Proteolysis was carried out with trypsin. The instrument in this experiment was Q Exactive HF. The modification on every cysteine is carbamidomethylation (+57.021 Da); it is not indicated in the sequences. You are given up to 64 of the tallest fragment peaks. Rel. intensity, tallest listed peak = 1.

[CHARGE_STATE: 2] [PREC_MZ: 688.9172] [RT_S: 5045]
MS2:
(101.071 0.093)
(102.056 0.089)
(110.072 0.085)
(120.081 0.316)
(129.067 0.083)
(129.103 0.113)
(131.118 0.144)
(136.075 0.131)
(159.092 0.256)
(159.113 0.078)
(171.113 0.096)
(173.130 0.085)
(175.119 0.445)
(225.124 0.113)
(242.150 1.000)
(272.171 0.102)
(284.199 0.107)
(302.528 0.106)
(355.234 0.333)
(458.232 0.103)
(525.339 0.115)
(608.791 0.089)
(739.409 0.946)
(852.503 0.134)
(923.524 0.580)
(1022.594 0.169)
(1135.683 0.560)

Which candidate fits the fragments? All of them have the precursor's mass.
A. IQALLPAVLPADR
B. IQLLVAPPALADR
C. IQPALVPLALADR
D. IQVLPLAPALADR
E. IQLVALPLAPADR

IQLVALPLAPADR, labeled E.

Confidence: 0.99
Fragment matches: 101.071 = Q immonium | 171.113 = int VA | 175.119 = y1 | 225.124 = b2-NH3 | 242.150 = b2 | 284.199 = int LVA | 355.234 = b3 | 458.232 = y4 | 525.339 = b5 | 739.409 = y7 | 923.524 = y9 | 1022.594 = y10 | 1135.683 = y11